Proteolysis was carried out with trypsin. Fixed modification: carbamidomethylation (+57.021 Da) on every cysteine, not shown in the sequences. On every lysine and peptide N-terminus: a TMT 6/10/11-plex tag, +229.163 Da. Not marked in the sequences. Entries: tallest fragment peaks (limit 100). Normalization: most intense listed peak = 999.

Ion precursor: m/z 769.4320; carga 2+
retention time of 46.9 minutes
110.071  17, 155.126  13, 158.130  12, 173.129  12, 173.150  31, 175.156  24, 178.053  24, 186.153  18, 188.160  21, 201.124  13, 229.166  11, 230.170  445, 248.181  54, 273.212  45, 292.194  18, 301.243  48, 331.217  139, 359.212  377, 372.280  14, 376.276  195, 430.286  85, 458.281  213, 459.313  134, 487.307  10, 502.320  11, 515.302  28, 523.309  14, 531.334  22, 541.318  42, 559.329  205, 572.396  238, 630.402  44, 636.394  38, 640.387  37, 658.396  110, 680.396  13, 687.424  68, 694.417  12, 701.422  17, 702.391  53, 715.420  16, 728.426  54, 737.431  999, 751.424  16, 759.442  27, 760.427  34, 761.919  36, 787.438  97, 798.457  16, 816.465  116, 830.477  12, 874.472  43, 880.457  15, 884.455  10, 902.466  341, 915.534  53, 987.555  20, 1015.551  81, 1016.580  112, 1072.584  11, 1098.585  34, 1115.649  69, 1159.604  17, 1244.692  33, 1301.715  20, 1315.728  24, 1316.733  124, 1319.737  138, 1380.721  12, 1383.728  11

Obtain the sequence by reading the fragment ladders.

Charge 2+ and m/z 769.4320 put the neutral mass of the precursor at 1536.849 Da.

Reading the y ions from the C-terminus, with water plus a proton (19.018) as the start:
y1 376.276: +357.258 = K(+229.16)
y2 523.309: +147.033 = M(+15.99)
y3 636.394: +113.085 = L/I
y4 751.424: +115.030 = D
y5 880.457: +129.033 = E
Going from the last y ion to the whole peptide (MH+): 657.40 = an unresolved gap

b ladder from the N-terminus, baseline proton = 1.007:
b1 359.212: +358.205 = E with the terminal +229.16
b2 458.281: +99.069 = V
b3 559.329: +101.048 = T
b4 658.396: +99.067 = V
b5 787.438: +129.042 = E
b6 902.466: +115.028 = D
b7 1015.551: +113.085 = L/I
Last b ion to MH+ minus water: 504.30 = possibly K(+229.16) + M(+15.99) (order not shown)

The peptide comes out as EVTVEDLM(+15.99)K, calculated mass 1536.847 Da. Caveat: nothing in these steps tells L from I.

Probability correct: 0.99
Annotation: precursor-CH4SO^2 737.431, tag ion 230.170, b1 359.212, b6 902.466, y3-CH4SO 572.396, b2 458.281, b3 559.329, y1 376.276, a1 331.217, y2-CH4SO 459.313, y5-CH4SO 816.465, y7-CH4SO 1016.580, b4 658.396, b5 787.438, a2 430.286, b7 1015.551, y8-CH4SO 1115.649, y4-CH4SO 687.424, y6-CH4SO 915.534, a4 630.402, a6 874.472, b3-H2O 541.318, y3 636.394, b4-H2O 640.387, b8-CH4SO 1098.585, precursor-H2O^2 760.427, a5 759.442, a3 531.334, a7 987.555, y4 751.424, y5 880.457, y2 523.309, b6-H2O 884.455